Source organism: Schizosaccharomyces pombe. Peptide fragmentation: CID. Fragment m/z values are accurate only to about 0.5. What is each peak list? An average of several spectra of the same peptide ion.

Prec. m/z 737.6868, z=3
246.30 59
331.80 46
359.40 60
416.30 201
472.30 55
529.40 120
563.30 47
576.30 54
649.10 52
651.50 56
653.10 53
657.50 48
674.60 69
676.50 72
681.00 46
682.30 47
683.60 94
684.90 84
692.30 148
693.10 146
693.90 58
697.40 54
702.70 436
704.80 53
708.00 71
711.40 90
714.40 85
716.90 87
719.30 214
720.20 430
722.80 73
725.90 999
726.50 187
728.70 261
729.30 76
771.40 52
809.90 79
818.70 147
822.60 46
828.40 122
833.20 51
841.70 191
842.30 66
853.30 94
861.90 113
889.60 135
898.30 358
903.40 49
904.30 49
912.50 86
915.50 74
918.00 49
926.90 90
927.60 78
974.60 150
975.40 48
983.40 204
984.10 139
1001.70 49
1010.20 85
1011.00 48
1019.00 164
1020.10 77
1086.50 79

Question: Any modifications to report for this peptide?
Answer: Yes, it carries oxidation on M9.

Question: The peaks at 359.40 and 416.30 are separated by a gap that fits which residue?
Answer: The peaks are 56.90 apart, matching glycine (G) with residue mass 57.02.

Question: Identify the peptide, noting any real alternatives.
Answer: QSTATSPSM(ox)FAGNSGNQIGLAR 0.99

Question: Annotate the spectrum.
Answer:
mz,ion
246.30,y2
359.40,y3
416.30,y4
472.30,b5-NH3
529.40,y5
563.30,b11²⁺
576.30,b6
653.10,y13²⁺
657.50,y6
683.60,b14-H2O²⁺
692.30,b14²⁺
725.90,y14²⁺
771.40,y7
818.70,y16²⁺
828.40,y8
841.70,b17²⁺
861.90,y17²⁺
889.60,b18-H2O²⁺ or b9-H2O
898.30,b18²⁺
912.50,y18²⁺
915.50,y9
926.90,b19²⁺
974.60,b20-H2O²⁺
983.40,b20²⁺
1010.20,b21-H2O²⁺
1019.00,b21²⁺
1086.50,y11

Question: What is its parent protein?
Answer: Vesicle-associated membrane protein-associated protein scs22 (scs22, Q10484), residues 257 to 278.

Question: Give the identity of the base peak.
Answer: m/z: 725.90 | Ion: y14²⁺ | Description: the last 14 residues (MFAGNSGNQIGLAR), charge 2+

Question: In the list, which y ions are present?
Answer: y2, y3, y4, y5, y6, y7, y8, y9, y11, y13, y14, y16, y17 and y18.

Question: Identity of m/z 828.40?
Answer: m/z 828.40 = y8; the last 8 residues (GNQIGLAR), charge 1+.